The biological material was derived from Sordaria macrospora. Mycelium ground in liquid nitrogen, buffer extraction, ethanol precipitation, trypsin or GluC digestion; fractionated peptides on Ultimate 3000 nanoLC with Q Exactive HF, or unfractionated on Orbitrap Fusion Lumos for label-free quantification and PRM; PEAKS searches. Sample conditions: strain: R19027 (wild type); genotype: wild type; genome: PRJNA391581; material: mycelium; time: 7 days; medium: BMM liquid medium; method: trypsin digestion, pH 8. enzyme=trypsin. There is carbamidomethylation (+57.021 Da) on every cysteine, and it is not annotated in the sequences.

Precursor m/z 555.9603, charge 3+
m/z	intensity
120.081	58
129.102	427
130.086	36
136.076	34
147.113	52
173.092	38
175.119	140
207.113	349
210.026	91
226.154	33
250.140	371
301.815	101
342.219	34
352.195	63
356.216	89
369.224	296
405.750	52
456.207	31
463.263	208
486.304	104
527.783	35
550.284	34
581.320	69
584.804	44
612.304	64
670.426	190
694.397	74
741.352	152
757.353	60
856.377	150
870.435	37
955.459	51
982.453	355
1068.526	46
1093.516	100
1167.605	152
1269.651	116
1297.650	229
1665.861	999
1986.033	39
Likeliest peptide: RRADVLVDENEPPR
How sure: 99%
Other possibilities: nothing close
Modifications: none
Molecular formula: C69H116N24O24
Theoretical neutral mass: 1664.8594 Da
Share of listed intensity explained: 61%
Cleavages seen: 9 of 13
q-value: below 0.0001
Protein match: PH domain-containing protein (SMACR_06313, A0A8S9A2Y7)
Organism: Sordaria macrospora
Precursor neutral mass: 1664.859 Da
Residues whose order the peaks leave open: R1-D4
Explained peaks:
y1+: 175.12
b4++: 250.14
y3-NH3+: 352.20
b6++: 356.22
y3+: 369.22
b7++: 405.75
b8++: 463.26
b9++: 527.78
parent-NH3+++: 550.28
b5-NH3+: 581.32
b10++: 584.80
y5+: 612.30
b6-NH3+: 694.40
y6+: 741.35
y7+: 856.38
y8+: 955.46
y9+: 1068.53
y10+: 1167.61
a11+: 1269.65
b11+: 1297.65
parent+: 1665.86